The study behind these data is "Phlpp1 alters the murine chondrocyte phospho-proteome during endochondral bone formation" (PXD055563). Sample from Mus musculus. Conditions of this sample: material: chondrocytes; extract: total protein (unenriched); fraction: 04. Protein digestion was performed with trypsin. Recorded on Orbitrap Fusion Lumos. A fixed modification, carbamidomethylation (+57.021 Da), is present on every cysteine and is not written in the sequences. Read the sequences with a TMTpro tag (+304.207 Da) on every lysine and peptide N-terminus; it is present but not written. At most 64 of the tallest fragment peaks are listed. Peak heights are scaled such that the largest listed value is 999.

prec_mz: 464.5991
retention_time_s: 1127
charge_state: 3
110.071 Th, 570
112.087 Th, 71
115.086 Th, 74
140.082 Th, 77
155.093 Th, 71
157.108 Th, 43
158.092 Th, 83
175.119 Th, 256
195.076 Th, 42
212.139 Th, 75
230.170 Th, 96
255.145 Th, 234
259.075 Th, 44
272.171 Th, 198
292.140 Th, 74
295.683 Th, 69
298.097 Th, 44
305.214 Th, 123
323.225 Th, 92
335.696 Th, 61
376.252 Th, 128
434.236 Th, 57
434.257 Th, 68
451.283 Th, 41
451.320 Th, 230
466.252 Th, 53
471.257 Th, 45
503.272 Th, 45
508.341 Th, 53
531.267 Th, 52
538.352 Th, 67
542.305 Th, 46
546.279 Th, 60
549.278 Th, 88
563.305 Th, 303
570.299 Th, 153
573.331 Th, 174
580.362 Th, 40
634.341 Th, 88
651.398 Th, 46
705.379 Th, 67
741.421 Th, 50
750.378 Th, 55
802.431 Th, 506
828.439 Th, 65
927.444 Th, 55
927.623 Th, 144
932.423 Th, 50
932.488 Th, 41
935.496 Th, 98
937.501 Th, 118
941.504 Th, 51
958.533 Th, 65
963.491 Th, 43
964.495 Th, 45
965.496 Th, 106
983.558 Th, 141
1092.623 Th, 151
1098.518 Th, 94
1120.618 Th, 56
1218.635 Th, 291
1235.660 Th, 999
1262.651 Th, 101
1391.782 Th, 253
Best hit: ERPAAPGHPR (almost certain)
Mods: only the fixed ones
Monoisotopic mass: 1390.7754 Da
Precursor error: +0.0 ppm
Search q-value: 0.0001
Organism: Mus musculus
Precursor neutral mass: 1390.775 Da
Stretches of unproven order: none
Annotation:
immonium H 110.071
y8 802.431
y5 563.305
y1 175.119
p 1391.782
y2-NH3 255.145
y2 272.171
b2-NH3 573.331
a8 1092.623
b7 983.558
cleaved tag 305.214
y6 634.341
y1-NH3 158.092
int PGH 292.140
immonium R-NH3 112.087
b2++ 295.683
b1 434.257
y7 705.379
y9 958.533
b3-NH3++ 335.696
y5-NH3 546.279
b8 1120.618
y4 466.252
int PAAPGH 531.267
y9-NH3 941.504
b4-NH3 741.421
y9-NH3++ 471.257
y1-H2O 157.108